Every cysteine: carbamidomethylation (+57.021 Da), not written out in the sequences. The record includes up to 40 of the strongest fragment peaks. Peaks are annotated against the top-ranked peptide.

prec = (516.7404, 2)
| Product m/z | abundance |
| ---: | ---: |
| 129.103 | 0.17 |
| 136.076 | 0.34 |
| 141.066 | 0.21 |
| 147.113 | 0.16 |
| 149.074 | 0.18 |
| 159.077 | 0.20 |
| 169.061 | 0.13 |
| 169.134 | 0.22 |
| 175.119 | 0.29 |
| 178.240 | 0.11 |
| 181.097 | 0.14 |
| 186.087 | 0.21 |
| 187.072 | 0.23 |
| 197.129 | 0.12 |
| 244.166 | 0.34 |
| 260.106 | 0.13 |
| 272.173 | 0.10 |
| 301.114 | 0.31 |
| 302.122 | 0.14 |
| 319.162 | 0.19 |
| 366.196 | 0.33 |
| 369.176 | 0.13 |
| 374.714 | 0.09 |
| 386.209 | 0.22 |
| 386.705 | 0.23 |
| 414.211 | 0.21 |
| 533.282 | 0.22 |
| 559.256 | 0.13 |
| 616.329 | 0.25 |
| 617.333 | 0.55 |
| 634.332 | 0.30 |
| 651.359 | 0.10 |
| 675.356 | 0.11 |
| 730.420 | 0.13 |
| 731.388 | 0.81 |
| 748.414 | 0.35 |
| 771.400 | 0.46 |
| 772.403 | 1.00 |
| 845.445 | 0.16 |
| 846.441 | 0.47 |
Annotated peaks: 175.119 (y1 +R), 272.173 (y2 +P), 386.209 (y3 +N), 533.282 (y4 +F), 634.332 (y5 +T), 731.388 (y6 +P), 366.196 (y6^2), 187.072 (b2 +GE), 616.329 (y5-H2O), 169.061 (b2-H2O), 159.077 (a2)
First choice: GEDPTFNPR
Reliability: 0.99
Competing matches: n/a
Elemental formula: C44H65N13O16 | Mass error: -0.9 ppm | Share of listed intensity explained: 30% | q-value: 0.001 | Neutral mass: 1031.466 Da | Order not shown by the fragments: G1-E2

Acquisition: Material from Moorella thermoacetica ATCC 39073 was analysed. Sample conditions: strain: ATCC 39073. For digestion, trypsin was used. How were the spectra acquired? On Orbitrap Fusion Lumos, using HCD.